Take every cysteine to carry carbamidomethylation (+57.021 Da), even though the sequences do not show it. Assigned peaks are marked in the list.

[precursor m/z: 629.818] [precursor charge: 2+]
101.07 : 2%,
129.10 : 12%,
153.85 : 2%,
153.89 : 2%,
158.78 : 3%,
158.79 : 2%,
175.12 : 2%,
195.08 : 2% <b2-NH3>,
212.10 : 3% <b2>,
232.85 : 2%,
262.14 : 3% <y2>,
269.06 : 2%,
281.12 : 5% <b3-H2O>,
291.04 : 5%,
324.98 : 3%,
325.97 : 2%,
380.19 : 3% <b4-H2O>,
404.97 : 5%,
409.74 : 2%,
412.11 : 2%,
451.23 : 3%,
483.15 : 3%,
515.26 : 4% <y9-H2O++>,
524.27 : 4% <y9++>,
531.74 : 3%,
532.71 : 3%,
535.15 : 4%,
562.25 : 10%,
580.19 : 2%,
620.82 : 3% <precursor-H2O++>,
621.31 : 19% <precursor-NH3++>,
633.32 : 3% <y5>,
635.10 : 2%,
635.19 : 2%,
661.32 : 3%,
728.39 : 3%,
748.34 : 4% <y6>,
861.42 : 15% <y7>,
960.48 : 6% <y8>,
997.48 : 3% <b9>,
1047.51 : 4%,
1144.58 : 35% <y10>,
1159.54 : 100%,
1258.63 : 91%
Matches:
#1 NPSVIDKQDKD (99%)
PTMs: none; Monoisotopic mass: 1257.6201 Da; Intensity explained: 29%; Backbone bonds with an ion: 7 of 10; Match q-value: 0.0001; Protein match: Complex I assembly factor TIMMDC1, mitochondrial (TIMMDC1, Q9NPL8); Organism: Homo sapiens; Order not fixed by the main ion series: K7-D9, K10-D11

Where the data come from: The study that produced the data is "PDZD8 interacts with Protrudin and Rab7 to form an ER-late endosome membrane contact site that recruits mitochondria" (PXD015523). The sample derives from Homo sapiens. Recorded for this sample: strain: HCT116; material: cells; treatment: DSP crosslinking; extract: immunoprecipitation, on-bead tryptic digest. The digestion used trypsin. The measurements were made on Q Exactive Plus. Processing: isotope clusters collapsed and converted to charge 1; other peaks left as measured.